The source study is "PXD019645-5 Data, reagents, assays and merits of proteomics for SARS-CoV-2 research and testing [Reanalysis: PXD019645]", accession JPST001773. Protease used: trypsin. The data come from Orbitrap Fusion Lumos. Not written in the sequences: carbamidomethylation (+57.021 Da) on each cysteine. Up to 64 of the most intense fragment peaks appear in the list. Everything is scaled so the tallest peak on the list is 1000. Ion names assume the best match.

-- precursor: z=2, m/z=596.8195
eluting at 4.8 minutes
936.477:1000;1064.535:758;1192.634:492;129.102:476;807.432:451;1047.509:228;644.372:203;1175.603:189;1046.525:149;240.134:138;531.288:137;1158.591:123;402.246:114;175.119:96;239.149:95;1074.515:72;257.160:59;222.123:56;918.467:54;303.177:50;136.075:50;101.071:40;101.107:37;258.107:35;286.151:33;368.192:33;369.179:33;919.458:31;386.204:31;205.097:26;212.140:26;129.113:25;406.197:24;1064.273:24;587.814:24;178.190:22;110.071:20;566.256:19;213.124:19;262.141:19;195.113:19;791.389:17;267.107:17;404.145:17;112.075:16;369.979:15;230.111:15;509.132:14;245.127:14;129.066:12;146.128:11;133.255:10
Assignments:
y1	175.119
y2	303.177
y3	402.246
y4	531.288
y5	644.372
y6	807.432
y7	936.477
y8	1064.535
b2	257.160
b3	386.204
b6	791.389
y2-NH3	286.151
y7-H2O	918.467
y7-NH3	919.458
y8-H2O	1046.525
y8-NH3	1047.509
b2-H2O	239.149
b2-NH3	240.134
b3-H2O	368.192
b3-NH3	369.179
a1	101.107
parent-H2O(2+)	587.814
parent	1192.634
int(QE-CO)	230.111
int(QE)	258.107
int(EYL)	406.197
immonium Q	101.071
immonium R	129.113
immonium Y	136.075
Sequence: KQEYLEVQR
Confidence: near certain, 99%
Chemical formula: C52H85N15O17
Calculated mass: 1191.6248 Da
Bonds covered: 8 of 8
Observed mass: 1191.624 Da